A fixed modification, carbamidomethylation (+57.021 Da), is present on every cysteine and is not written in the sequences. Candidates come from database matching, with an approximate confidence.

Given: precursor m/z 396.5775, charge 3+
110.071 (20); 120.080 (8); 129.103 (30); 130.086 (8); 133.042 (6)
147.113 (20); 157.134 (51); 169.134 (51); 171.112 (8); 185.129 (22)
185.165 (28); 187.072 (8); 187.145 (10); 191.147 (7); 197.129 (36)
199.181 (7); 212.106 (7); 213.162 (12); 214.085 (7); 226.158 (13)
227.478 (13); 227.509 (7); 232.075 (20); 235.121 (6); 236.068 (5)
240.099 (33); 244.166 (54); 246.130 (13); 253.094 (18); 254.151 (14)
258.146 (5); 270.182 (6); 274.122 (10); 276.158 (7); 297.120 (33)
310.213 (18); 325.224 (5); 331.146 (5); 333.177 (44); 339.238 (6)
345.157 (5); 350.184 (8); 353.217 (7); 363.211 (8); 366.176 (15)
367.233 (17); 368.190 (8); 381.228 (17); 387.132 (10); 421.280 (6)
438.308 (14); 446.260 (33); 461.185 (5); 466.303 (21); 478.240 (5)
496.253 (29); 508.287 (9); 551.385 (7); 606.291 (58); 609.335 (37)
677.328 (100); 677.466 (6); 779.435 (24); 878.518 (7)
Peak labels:
- 147.113: y1
- 244.166: y2
- 381.228: y3
- 496.253: y4
- 609.335: y5
- 779.435: y7
- 878.518: y8
- 197.129: b2
- 310.213: b3
- 466.303: b5
- 129.103: y1-18
- 130.086: y1-17
- 226.158: y2-18
- 478.240: y4-18
- 169.134: a2
- 438.308: a5
- 270.182: internal LVG
- 366.176: internal LDH
- 110.071: imm H
Plausible peptides:
  PVLVGLLDHPK | 0.99
Modifications: none
Calculated monoisotopic mass: 1186.7074 Da
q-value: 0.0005

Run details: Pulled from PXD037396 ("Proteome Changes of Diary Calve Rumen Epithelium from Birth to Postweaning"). The biological material was derived from Bos taurus. Proteins were digested with trypsin. Spectra were recorded on Q Exactive HF using HCD fragmentation.